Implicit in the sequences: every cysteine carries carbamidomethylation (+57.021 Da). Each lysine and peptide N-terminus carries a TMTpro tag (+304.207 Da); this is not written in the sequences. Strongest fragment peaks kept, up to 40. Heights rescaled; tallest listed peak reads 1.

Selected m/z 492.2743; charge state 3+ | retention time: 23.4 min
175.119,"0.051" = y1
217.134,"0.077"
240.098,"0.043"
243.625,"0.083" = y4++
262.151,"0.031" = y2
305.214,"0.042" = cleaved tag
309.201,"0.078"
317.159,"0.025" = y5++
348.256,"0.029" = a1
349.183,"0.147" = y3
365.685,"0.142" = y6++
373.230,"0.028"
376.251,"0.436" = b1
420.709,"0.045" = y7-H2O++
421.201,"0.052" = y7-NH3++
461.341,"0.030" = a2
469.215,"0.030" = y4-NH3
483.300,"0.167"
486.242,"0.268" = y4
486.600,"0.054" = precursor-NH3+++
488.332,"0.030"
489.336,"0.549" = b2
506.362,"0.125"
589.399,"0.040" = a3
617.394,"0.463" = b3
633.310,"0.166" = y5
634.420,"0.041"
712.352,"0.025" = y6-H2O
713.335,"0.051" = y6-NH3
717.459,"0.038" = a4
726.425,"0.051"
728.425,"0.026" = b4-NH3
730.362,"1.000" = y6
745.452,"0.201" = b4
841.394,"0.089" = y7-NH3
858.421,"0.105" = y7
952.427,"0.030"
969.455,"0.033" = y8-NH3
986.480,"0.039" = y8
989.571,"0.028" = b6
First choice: ALQQPFHSSR
Match confidence: 99%
Modifications: only the fixed ones
Molecular formula: C59[13C]7H104N18[15N]2O18
Monoisotopic mass: 1473.8013 Da
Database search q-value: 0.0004
Species: Mus musculus
Cleavage: one end was not made by the enzyme
Order not shown by the fragments: none

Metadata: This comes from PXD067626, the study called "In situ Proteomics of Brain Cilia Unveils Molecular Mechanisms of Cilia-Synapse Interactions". The sample is from Mus musculus. Sample conditions: extract: streptavidin-enriched biotinylated proteins; fraction: fraction 9. Protein cleavage by trypsin. Peptide fragmentation: HCD.